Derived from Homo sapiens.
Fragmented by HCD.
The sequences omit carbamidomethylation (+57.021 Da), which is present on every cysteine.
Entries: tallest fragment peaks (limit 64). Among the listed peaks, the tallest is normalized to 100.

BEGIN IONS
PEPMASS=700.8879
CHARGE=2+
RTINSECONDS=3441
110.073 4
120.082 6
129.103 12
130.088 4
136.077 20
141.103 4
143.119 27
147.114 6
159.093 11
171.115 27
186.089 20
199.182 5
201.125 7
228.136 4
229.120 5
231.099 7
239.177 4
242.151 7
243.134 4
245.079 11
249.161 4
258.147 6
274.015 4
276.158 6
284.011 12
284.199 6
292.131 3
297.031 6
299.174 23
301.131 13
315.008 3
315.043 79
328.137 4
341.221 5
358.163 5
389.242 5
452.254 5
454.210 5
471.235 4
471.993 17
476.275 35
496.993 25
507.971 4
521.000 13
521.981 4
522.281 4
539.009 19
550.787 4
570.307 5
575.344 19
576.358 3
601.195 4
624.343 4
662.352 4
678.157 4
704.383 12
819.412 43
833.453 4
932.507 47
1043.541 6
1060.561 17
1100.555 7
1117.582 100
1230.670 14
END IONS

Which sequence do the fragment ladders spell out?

Neutral mass 1399.761 Da (precursor m/z 700.8879, 2+).

y ladder, starting at 19.018 for water plus a proton, read from the C-terminus:
y1 147.114: +128.096 = K
y2 276.158: +129.044 = E
y3 389.242: +113.084 = L/I
y4 476.275: +87.033 = S
y5 575.344: +99.069 = V
y6 704.383: +129.039 = E
y7 819.412: +115.029 = D
y8 932.507: +113.095 = L/I
y9 1060.561: +128.054 = Q
y10 1117.582: +57.021 = G
y11 1230.670: +113.088 = L/I
Mass difference, last y ion to MH+: 170.10 = maybe A + V, or G + L/I; order not shown

b ladder, read from the N-terminal end, beginning with a proton (1.007):
b2 171.115: +170.108 = maybe A + V, or G + L/I; order not shown
b3 284.199: +113.084 = L/I
b4 341.221: +57.022 = G

The steps fix [gap 170.108]LGQLDEVSLEK, where a mass stands for residues that they leave open. I and L are not distinguished.

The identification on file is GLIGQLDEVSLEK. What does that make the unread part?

GL accounts for the 170.108 gap (calc. 170.106).
Peptide mass: 1399.756 Da (calculated).

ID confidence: 99%
Peak labels:
y1-H2O 129.103
y1-NH3 130.088
a2 143.119
y1 147.114
b2 171.115
internal-GQ 186.089
internal-SL 201.125
internal-LD 229.120
internal-QL 242.151
internal-LE 243.134
internal-DE 245.079
y2-H2O 258.147
y2 276.158
b3 284.199
internal-IGQ 299.174
b4 341.221
internal-LDE 358.163
y3 389.242
b5-NH3 452.254
y4 476.275
y10-NH3++ 550.787
y5 575.344
y6 704.383
y7 819.412
y8 932.507
y9-NH3 1043.541
y9 1060.561
y10-NH3 1100.555
y10 1117.582
y11 1230.670